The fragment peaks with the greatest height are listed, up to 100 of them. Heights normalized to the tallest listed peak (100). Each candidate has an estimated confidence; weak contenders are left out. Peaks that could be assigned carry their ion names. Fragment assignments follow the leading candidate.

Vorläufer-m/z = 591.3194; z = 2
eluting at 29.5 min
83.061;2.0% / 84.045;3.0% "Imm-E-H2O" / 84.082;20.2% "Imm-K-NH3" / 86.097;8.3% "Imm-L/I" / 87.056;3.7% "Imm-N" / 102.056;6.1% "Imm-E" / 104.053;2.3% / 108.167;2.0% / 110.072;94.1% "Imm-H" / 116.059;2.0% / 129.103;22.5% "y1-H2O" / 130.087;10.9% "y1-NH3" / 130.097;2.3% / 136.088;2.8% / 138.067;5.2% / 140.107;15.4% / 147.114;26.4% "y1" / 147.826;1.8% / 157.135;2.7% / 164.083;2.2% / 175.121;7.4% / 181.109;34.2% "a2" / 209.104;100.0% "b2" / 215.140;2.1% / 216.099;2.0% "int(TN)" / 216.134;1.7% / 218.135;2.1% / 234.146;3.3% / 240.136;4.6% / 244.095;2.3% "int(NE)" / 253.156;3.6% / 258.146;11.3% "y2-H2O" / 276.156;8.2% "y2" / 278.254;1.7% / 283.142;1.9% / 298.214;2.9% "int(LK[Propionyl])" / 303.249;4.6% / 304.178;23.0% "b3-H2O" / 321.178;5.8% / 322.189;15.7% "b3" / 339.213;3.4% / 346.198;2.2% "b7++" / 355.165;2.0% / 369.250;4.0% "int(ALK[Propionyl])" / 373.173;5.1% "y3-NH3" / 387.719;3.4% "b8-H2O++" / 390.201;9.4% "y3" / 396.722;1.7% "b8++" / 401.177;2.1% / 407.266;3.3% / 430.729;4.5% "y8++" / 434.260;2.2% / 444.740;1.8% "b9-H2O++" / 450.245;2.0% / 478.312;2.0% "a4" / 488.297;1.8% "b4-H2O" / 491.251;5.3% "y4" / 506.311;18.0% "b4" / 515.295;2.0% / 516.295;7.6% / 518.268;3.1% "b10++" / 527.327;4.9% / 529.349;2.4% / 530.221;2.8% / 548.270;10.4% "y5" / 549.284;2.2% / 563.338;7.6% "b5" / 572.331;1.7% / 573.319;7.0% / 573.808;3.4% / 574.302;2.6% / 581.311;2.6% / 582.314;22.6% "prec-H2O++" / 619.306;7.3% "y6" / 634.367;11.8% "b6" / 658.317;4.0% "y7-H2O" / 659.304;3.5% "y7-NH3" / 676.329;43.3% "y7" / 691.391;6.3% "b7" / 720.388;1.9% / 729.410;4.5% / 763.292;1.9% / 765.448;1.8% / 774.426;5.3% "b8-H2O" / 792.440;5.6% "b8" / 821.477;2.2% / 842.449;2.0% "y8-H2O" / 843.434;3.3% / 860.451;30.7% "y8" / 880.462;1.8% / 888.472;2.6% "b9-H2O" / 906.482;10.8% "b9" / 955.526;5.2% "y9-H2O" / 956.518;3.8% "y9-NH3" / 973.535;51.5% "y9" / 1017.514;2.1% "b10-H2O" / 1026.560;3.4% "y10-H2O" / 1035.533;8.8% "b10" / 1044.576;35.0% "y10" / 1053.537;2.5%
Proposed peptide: HALK[Propionyl]GAGTNEK (90%)
PTMs: propionylation on K4
Error: +3.6 ppm
Matched intensity: 83%
Bonds covered: 10 of 10
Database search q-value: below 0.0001
Protein match: Annexin A5 (ANXA5, P08758)
Position in protein: 98-108
Organism: Homo sapiens

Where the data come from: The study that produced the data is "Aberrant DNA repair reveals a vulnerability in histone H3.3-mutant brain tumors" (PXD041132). The biological source of the sample is Homo sapiens. Conditions of this sample: strain: U2OS; material: cells (histone gel bands from total extract). The proteins were cleaved with trypsin. Setup: Q Exactive HF, HCD.